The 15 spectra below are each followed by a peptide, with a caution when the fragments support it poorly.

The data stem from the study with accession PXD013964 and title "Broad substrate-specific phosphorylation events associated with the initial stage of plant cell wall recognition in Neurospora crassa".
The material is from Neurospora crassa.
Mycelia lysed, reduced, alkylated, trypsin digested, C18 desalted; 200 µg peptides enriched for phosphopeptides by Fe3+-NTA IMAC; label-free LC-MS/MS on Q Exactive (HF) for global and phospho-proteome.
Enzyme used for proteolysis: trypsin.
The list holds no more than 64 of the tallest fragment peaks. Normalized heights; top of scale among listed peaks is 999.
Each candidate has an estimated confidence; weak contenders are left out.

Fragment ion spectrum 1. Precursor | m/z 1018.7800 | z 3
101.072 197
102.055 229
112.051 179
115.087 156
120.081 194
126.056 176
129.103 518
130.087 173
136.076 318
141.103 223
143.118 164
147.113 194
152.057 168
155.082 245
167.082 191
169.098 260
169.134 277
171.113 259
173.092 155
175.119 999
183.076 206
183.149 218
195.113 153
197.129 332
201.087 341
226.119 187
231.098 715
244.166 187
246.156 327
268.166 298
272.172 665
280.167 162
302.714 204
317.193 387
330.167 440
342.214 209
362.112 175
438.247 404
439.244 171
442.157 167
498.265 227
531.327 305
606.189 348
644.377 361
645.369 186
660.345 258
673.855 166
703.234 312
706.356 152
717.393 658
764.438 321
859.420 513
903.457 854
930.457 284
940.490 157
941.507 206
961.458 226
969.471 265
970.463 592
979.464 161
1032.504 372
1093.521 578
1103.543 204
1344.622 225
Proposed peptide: GLAGASNPALM[Oxidation]AGGLDAEGS[Phospho]DAEGEGETLAAR 50% or GLAGAS[Phospho]NPALM[Oxidation]AGGLDAEGSDAEGEGETLAAR 35%
Too few site-determining ions to place the modification firmly.
What each peak is, taking the likeliest candidate:
- 175.12: y1
- 903.46: y9
- 717.39: y7
- 317.19: y3
- 1032.50: y10
- 246.16: y2
- 531.33: y5
- 171.11: b2
- 102.06: E immonium
- 1344.62: y14-H3PO4
- 1103.54: y11
- 143.12: a2

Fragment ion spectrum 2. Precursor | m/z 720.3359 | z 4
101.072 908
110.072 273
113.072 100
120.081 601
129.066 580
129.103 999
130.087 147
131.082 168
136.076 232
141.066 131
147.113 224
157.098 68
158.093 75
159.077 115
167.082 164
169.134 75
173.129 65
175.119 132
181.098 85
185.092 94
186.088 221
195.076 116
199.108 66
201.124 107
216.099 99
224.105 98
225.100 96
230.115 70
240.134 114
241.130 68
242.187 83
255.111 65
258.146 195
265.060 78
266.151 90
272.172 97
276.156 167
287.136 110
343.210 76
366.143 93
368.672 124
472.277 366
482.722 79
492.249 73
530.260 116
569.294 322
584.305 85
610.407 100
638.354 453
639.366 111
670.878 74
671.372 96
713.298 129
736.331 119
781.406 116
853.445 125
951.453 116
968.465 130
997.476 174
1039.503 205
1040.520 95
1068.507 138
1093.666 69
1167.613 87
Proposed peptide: GAGTNAASHLYDDNLLKADGSAPS[Phospho]PVEK 90%
Order not fixed by the main ion series: G1-A2, N5-A22, P23-S24, P25-V26
What each peak is:
- 129.10: y1-H2O
- 101.07: a2
- 129.07: b2
- 638.35: y6-H3PO4
- 472.28: y4
- 110.07: H immonium
- 136.08: Y immonium
- 147.11: y1
- 186.09: b3
- 1039.50: y11-H3PO4
- 258.15: y2-H2O
- 131.08: int(GT-CO)
- 276.16: y2
- 130.09: y1-NH3
- 141.07: int(GT-H2O)
- 968.47: y10-H3PO4
- 853.45: y9-H3PO4
- 368.67: y6++
- 736.33: y6
- 159.08: int(GT)
- 287.14: b4
- 216.10: int(TN)
- 225.10: int(SH)
- 1167.61: y12-H3PO4
- 584.31: y12-H3PO4++
- 242.19: int(LK)
- 265.06: int(PS[Phospho])
- 158.09: a3
- 230.12: int(AGT)

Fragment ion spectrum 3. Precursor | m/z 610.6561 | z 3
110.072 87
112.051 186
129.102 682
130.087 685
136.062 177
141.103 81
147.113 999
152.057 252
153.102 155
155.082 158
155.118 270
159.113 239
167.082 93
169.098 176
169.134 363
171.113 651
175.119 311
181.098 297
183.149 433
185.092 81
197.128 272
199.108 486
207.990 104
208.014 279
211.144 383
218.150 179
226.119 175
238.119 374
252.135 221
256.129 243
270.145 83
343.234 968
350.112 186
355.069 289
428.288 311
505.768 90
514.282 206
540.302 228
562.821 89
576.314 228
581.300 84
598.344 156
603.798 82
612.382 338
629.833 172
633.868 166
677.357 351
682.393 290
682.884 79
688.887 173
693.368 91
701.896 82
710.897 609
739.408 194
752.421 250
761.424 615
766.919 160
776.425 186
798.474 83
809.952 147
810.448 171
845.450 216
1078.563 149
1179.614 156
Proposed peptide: IPTGPAAT[Phospho]SRPVSTAPVK 35% or IPTGPAATS[Phospho]RPVSTAPVK 35% or IPTGPAATSRPVS[Phospho]TAPVK 15% or IPTGPAATSRPVST[Phospho]APVK 10%
Too few site-determining ions to place the modification firmly.
What each peak is, taking the likeliest candidate:
- 147.11: y1
- 343.23: y3
- 130.09: y1-NH3
- 129.10: y1-H2O
- 761.42: y16-H3PO4++
- 710.90: y15-H3PO4++
- 183.15: a2
- 211.14: b2
- 238.12: int(PTG-H2O)
- 682.39: y14-H3PO4++
- 256.13: int(PTG)
- 252.14: int(TAP-H2O)
- 226.12: int(GPA)
- 810.45: y17-H3PO4++ iso1
- 633.87: y13-H3PO4++
- 598.34: y12-H3PO4++
- 809.95: y17-H3PO4++
- 562.82: y11-H3PO4++
- 798.47: y8
- 270.15: int(TAP)

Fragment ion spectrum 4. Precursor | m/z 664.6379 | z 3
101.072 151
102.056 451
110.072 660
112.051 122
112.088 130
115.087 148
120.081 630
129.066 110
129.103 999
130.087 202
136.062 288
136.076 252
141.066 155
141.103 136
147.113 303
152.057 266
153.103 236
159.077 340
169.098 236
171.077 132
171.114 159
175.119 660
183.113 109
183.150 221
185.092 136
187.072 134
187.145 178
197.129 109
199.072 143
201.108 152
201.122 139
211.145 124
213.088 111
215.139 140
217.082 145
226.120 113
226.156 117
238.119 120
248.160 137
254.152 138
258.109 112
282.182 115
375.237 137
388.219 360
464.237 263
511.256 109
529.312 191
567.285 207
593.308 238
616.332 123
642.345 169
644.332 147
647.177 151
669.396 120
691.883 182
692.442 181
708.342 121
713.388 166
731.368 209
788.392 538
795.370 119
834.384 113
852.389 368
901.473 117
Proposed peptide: SSTLS[Phospho]ALASELGSDAM[Oxidation]SIR 30% or S[Phospho]STLSALASELGSDAM[Oxidation]SIR 25% or SS[Phospho]TLSALASELGSDAM[Oxidation]SIR 15% or SST[Phospho]LSALASELGSDAM[Oxidation]SIR 10%
Too few site-determining ions to place the modification firmly.
What each peak is, taking the likeliest candidate:
- 175.12: y1
- 788.39: y8-CH4SO
- 102.06: E immonium
- 852.39: y8
- 593.31: y5
- 731.37: y7-CH4SO
- 529.31: y5-CH4SO
- 642.35: b7-H3PO4
- 713.39: b8-H3PO4
- 375.24: y3
- 112.09: R-NH3 immonium
- 708.34: y6
- 795.37: y7
- 901.47: y9-CH4SO
- 834.38: y8-H2O
- 258.11: b3-H2O

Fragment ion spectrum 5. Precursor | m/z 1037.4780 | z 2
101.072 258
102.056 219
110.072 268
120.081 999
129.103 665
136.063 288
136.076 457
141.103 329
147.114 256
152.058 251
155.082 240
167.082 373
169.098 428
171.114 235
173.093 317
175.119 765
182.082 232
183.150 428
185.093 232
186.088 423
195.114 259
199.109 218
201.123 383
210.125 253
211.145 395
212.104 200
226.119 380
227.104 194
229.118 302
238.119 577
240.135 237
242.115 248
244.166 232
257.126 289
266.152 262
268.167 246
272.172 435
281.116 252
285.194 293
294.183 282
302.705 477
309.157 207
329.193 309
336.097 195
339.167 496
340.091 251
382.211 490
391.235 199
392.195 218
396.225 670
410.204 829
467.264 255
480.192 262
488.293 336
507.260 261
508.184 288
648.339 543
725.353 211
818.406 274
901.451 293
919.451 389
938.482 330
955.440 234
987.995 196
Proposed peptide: TAS[Phospho]PAPPPPVSNETPLGQAY 90%
Order not fixed by the main ion series: T1-A2, P4-A5, P6-T14, P15-A19
What each peak is:
- 410.20: b5-H3PO4
- 648.34: y6
- 339.17: b4-H3PO4
- 136.08: Y immonium
- 173.09: b2
- 508.18: b5
- 507.26: b6-H3PO4
- 101.07: Q immonium
- 340.09: b3
- 242.12: b3-H3PO4
- 155.08: b2-H2O
- 182.08: y1
- 102.06: E immonium

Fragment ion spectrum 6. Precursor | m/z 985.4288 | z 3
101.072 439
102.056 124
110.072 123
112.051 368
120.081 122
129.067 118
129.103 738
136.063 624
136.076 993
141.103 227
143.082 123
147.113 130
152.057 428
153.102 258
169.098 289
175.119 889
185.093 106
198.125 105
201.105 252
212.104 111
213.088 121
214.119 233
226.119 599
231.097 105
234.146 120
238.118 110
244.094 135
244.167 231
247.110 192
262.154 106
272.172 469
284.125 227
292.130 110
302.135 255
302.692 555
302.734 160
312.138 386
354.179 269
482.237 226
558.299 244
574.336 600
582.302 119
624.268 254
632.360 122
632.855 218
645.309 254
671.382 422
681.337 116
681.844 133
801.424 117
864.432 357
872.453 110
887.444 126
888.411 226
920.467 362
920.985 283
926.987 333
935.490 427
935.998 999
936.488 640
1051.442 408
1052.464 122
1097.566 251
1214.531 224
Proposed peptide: YPQQQYQDYPMTESPQAGTS[Phospho]PSSKR 55% or YPQQQYQDYPMTES[Phospho]PQAGTSPSSKR 25% or YPQQQYQDYPMTESPQAGT[Phospho]SPSSKR 5%
Too few site-determining ions to place the modification firmly.
What each peak is, taking the likeliest candidate:
- 136.08: Y immonium
- 175.12: y1
- 574.34: y5
- 101.07: Q immonium
- 1051.44: b8
- 354.18: int(PQQ)
- 645.31: b5
- 1097.57: y11-H3PO4
- 482.24: int(PQQQ)
- 1214.53: b9
- 102.06: E immonium
- 801.42: y8-H3PO4
- 872.45: y9-H3PO4

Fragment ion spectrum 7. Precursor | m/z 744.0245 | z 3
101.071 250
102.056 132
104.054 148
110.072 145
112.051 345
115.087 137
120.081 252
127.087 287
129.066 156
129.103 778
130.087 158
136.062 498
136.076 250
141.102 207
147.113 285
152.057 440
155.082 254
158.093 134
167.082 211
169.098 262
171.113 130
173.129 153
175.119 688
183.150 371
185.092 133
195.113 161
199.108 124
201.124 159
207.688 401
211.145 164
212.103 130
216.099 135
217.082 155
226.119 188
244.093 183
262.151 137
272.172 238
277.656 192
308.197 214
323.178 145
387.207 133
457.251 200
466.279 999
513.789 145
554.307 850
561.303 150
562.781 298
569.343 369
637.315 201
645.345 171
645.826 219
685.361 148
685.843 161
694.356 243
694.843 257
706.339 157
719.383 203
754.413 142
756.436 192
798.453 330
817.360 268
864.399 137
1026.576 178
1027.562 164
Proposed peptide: GPPS[Phospho]RSGTQIDQQGATPPLSR 30% or GPPSRSGT[Phospho]QIDQQGATPPLSR 30% or GPPSRS[Phospho]GTQIDQQGATPPLSR 25%
Too few site-determining ions to place the modification firmly.
What each peak is, taking the likeliest candidate:
- 175.12: y1
- 569.34: y5
- 798.45: y8
- 127.09: a2
- 155.08: b2
- 101.07: Q immonium
- 262.15: y2
- 158.09: y1-NH3

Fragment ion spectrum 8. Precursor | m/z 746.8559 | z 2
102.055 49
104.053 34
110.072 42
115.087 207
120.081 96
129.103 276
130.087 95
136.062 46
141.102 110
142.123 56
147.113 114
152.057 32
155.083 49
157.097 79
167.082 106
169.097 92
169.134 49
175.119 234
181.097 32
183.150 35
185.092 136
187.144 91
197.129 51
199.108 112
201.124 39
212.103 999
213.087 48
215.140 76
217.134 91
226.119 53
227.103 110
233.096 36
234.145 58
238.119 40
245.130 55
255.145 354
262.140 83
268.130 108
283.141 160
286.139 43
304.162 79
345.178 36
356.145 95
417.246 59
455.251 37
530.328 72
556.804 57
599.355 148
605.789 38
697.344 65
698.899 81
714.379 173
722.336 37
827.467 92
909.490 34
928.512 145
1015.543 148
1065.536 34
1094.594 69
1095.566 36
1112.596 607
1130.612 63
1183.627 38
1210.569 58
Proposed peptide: GGPAPSTIDS[Phospho]LLER 99%
Order not fixed by the main ion series: G1-P3, P5-S10
What each peak is:
- 212.10: b3
- 1112.60: y10-H3PO4
- 255.15: a4
- 175.12: y1
- 714.38: y6-H3PO4
- 283.14: b4
- 1015.54: y9-H3PO4
- 599.36: y5-H3PO4
- 928.51: y8-H3PO4
- 185.09: int(PS)
- 141.10: int(PA-CO)
- 268.13: int(PST-H2O)
- 167.08: int(PS-H2O)
- 169.10: int(PA)
- 827.47: y7-H3PO4
- 187.14: int(TI-CO)
- 304.16: y2
- 157.10: int(PS-CO)
- 215.14: int(TI)
- 530.33: y4
- 417.25: y3
- 1210.57: y10
- 556.80: y10-H3PO4++
- 226.12: int(GPA)
- 197.13: int(TI-H2O)
- 102.06: E immonium
- 155.08: int(GP)
- 286.14: int(PST)
- 1183.63: y11-H3PO4
- 605.79: y10++

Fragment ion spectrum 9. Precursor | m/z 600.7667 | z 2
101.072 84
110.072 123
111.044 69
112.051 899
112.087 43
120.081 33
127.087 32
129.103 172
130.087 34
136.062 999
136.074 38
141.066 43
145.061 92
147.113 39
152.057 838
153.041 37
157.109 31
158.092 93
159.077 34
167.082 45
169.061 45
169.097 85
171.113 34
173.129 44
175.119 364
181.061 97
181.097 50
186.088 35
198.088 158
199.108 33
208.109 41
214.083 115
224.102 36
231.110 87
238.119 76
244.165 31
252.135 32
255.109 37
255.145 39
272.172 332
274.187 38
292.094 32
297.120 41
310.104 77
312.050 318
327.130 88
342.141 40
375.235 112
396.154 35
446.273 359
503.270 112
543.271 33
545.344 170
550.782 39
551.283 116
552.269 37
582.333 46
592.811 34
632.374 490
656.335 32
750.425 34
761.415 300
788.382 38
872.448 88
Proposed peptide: SGS[Phospho]QESVATVR 98%
Order not fixed by the main ion series: S1-G2, S3-Q4
What each peak is:
- 632.37: y6
- 175.12: y1
- 446.27: y4
- 761.42: y7
- 545.34: y5
- 214.08: b3-H3PO4
- 375.24: y3
- 158.09: y1-NH3
- 145.06: b2
- 872.45: y8-NH3
- 101.07: Q immonium
- 112.09: R-NH3 immonium
- 342.14: b4-H3PO4
- 274.19: y2
- 157.11: y1-H2O

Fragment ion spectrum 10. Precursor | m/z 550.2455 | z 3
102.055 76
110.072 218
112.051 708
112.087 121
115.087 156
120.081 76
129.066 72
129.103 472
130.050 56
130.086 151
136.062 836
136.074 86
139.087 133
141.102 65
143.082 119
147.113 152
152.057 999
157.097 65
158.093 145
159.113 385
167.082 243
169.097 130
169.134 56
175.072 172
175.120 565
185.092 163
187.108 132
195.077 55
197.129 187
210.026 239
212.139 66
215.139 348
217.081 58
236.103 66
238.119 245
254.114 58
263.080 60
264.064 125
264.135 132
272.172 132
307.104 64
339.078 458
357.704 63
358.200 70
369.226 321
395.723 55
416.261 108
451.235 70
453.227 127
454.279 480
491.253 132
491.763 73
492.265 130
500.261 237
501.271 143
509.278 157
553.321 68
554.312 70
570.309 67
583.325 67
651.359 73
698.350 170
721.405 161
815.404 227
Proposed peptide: ELTTDSNS[Phospho]PAHAVAR 65% or ELT[Phospho]TDSNSPAHAVAR 10% or ELTT[Phospho]DSNSPAHAVAR 10%
Too few site-determining ions to place the modification firmly.
What each peak is, taking the likeliest candidate:
- 175.12: y1
- 215.14: a2
- 110.07: H immonium
- 721.41: y7
- 158.09: y1-NH3
- 112.09: R-NH3 immonium
- 416.26: y4
- 102.06: a1
- 553.32: y5
- 395.72: y8-H3PO4++

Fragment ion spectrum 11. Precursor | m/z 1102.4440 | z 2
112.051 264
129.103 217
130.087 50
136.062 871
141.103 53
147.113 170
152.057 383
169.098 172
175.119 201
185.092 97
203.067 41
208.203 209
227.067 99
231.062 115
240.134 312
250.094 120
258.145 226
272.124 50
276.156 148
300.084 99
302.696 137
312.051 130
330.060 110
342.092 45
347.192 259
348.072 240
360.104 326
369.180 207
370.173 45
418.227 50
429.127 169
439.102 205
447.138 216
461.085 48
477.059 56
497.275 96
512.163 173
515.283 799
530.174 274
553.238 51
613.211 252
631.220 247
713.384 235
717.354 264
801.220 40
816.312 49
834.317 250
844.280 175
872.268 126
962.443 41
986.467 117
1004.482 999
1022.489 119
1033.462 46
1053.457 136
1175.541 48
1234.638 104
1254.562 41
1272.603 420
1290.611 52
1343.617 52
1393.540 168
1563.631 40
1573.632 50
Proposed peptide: SDDS[Phospho]TTNAPAAAAAS[Phospho]PTPAAEK 30% or S[Phospho]DDSTTNAPAAAAAS[Phospho]PTPAAEK 25% or SDDSTT[Phospho]NAPAAAAAS[Phospho]PTPAAEK 15% or SDDST[Phospho]TNAPAAAAAS[Phospho]PTPAAEK 15%
Too few site-determining ions to place the modification firmly.
What each peak is, taking the likeliest candidate:
- 515.28: y5
- 240.13: int(APA)
- 347.19: y3
- 713.38: y7
- 258.15: y2-H2O
- 129.10: y1-H2O
- 369.18: int(PAAE)
- 147.11: y1
- 1393.54: b15-H3PO4
- 276.16: y2
- 1053.46: precursor-H3PO4++
- 872.27: b8
- 1234.64: y14-H3PO4
- 300.08: b3-H2O
- 497.28: y5-H2O
- 130.09: y1-NH3
- 272.12: int(AAE)
- 418.23: y4
- 203.07: b2

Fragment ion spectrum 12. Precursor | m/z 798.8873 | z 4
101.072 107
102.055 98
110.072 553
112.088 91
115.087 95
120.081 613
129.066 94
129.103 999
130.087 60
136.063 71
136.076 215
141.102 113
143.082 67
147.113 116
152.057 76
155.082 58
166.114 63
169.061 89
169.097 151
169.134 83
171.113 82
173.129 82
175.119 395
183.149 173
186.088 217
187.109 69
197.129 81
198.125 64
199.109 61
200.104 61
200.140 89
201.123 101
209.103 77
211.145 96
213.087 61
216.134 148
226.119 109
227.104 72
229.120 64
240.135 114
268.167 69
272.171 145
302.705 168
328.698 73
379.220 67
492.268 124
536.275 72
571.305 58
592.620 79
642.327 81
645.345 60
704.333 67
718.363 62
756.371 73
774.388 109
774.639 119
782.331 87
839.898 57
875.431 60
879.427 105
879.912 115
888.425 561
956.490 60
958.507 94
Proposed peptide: GVS[Phospho]PRPIEGTGASKPSGHNNGEPETPVERR 85%
Order not fixed by the main ion series: G1-K14, S16-N19, N20-E22, P23-E24, P26-E28
What each peak is:
- 129.10: a2
- 888.43: y16++
- 110.07: H immonium
- 175.12: y1
- 183.15: int(PI-CO)
- 216.13: int(SK)
- 492.27: y8++
- 774.64: precursor-H3PO4++++ iso1
- 879.91: y16-NH3++
- 226.12: b3-H3PO4
- 774.39: precursor-H3PO4++++
- 101.07: int(GA-CO)
- 879.43: y16-H2O++
- 201.12: int(VE-CO)
- 102.06: E immonium
- 211.15: int(PI)
- 129.07: int(GA)
- 112.09: R-NH3 immonium
- 169.13: int(PV-CO)
- 171.11: int(TP-CO)
- 642.33: y11++
- 197.13: int(PV)
- 592.62: y16+++
- 328.70: y5++
- 227.10: int(EP)
- 379.22: y6++
- 198.13: int(SK-H2O)
- 229.12: int(VE)
- 166.11: y2++
- 199.11: int(TP)
- 839.90: y15++

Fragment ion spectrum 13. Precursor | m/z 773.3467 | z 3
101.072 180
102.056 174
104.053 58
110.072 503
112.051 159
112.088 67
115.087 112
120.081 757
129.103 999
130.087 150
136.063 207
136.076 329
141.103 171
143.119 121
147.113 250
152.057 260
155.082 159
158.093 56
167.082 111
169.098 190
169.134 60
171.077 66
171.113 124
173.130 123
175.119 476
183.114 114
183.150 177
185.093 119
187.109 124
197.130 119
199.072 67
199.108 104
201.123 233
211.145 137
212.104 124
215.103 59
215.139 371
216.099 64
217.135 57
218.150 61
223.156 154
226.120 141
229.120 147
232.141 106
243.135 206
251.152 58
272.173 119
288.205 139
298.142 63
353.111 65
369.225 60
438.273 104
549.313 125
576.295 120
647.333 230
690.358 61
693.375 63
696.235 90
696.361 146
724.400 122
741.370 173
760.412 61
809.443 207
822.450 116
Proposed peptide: IEGS[Phospho]DAEDVDLDAVLEEYKK 90%
Order not fixed by the main ion series: I1-E2, G3-V14, Y18-K19
What each peak is:
- 129.10: y1-H2O
- 215.14: a2
- 136.08: Y immonium
- 147.11: y1
- 809.44: y6
- 243.14: b2
- 102.06: E immonium
- 130.09: y1-NH3
- 696.36: y5
- 438.27: y3

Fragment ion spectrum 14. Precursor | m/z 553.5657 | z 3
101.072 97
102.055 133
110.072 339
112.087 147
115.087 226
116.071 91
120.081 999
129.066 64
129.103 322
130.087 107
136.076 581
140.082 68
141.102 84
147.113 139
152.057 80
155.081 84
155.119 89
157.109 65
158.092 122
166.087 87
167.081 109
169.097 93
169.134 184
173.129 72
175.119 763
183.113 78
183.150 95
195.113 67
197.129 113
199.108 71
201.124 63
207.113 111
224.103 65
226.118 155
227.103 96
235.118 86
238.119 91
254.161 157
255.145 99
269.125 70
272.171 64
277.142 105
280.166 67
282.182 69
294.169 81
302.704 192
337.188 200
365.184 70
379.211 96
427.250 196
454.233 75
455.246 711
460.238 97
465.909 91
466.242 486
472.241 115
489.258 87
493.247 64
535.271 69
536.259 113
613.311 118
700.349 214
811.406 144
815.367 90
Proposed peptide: QAS[Phospho]INYSDSFSGFR 40% or QASINY[Phospho]SDSFSGFR 30% or QASINYS[Phospho]DSFSGFR 25%
Too few site-determining ions to place the modification firmly.
What each peak is, taking the likeliest candidate:
- 120.08: F immonium
- 175.12: y1
- 136.08: Y immonium
- 466.24: y4
- 700.35: y6
- 112.09: R-NH3 immonium
- 158.09: y1-NH3
- 613.31: y5
- 101.07: a1
- 379.21: y3
- 815.37: y7
- 269.13: b3-H3PO4
- 157.11: y1-H2O

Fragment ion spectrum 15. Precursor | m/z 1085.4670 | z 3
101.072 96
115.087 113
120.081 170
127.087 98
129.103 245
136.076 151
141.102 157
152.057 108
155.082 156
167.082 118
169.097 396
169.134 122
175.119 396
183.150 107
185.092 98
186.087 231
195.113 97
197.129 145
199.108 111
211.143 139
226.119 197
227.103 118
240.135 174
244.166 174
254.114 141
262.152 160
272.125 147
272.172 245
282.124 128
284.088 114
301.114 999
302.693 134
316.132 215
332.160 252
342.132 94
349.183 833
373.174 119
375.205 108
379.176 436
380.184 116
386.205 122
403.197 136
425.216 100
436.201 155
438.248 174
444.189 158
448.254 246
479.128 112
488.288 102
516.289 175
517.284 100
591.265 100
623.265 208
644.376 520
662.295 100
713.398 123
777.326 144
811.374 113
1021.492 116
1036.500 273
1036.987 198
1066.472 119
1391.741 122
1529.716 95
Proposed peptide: ANDLPAM[Oxidation]QFADGPPWSEDEDLQS[Phospho]PVVSSR 85%
Order not fixed by the main ion series: A1-N2, L4-Q22, P24-V25
What each peak is:
- 301.11: b3
- 349.18: y3
- 644.38: y6
- 175.12: y1
- 332.16: y3-NH3
- 448.25: y4
- 186.09: b2
- 316.13: int(PAM[Oxidation])
- 120.08: F immonium
- 262.15: y2
- 444.19: int(PAM[Oxidation]Q)
- 713.40: y7-H3PO4
- 284.09: b3-NH3
- 811.37: y7
- 662.30: int(PAM[Oxidation]QFA)
- 591.27: int(PAM[Oxidation]QF)
- 101.07: Q immonium
- 1529.72: y14-H3PO4